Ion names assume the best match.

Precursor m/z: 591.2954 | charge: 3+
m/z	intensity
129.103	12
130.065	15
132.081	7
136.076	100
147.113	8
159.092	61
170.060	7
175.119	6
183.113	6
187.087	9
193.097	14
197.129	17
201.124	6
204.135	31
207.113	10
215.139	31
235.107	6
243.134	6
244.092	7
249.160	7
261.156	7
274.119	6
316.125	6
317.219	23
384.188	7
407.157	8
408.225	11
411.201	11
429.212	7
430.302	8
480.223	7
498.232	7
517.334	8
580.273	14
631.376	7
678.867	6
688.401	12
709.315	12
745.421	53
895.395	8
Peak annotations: y1 +K (147.113), y2 +G (204.135), y3 +L (317.219), y4 +L (430.302), y5 +S (517.334), y6 +N (631.376), y7 +G (688.401), y8 +G (745.421), b2 +EI (243.134), b3 +W (429.212), y1-H2O (129.103), b3-H2O (411.201), b4-H2O (498.232), a2 (215.139), int SL-H2O (183.113), int SL (201.124), int SF-CO (207.113), int SF (235.107), int WS (274.119), int GGNS (316.125), immonium Y (136.076), immonium W (159.092)
Best match: EIWSFGSGYGGNSLLGK
P(correct): 50%
Also possible: EIWSFGSGYGGNSILGK, probability 50%

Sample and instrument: Proteins were proteolysed with trypsin. The technique used to fragment the peptides was HCD.